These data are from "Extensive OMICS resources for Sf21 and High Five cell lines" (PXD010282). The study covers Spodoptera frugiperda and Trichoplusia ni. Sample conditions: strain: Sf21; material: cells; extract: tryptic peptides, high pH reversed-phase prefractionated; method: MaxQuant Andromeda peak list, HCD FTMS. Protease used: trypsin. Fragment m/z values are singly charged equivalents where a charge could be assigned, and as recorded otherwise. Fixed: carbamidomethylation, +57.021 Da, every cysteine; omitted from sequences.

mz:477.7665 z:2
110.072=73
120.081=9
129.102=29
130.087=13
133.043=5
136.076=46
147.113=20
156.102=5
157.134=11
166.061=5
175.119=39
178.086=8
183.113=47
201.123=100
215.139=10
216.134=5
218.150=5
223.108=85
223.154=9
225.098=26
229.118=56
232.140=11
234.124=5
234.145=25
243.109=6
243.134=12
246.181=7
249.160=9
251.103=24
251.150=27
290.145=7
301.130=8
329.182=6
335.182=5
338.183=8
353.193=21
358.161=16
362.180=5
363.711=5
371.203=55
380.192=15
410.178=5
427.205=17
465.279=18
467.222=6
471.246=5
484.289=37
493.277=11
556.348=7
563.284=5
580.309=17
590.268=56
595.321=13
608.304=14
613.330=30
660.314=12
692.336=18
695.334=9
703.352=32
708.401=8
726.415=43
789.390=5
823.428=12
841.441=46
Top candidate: LDLELHSK
Match confidence: 0.99
Mods: none
Molecular formula: C42H71N11O14
Bond coverage: 7 of 7
Precursor neutral mass: 953.518 Da
Order taken from the database: none
Assigned peaks:
- 110.072: Imm-H
- 129.102: y1-H2O
- 130.087: y1-NH3
- 147.113: y1
- 201.123: a2
- 215.139: internal-LE-CO
- 216.134: y2-H2O
- 223.154: internal-LH-CO
- 225.098: internal-HS
- 229.118: b2
- 234.145: y2
- 243.134: internal-LE
- 251.150: internal-LH
- 338.183: internal-LHS
- 353.193: y3-H2O
- 358.161: internal-DLE
- 362.180: internal-ELH-H2O
- 363.711: y6^2+
- 371.203: y3
- 380.192: internal-ELH
- 467.222: internal-ELHS
- 471.246: b4
- 484.289: y4
- 493.277: internal-LELH
- 595.321: y5-H2O
- 613.330: y5
- 708.401: y6-H2O
- 726.415: y6
- 823.428: y7-H2O
- 841.441: y7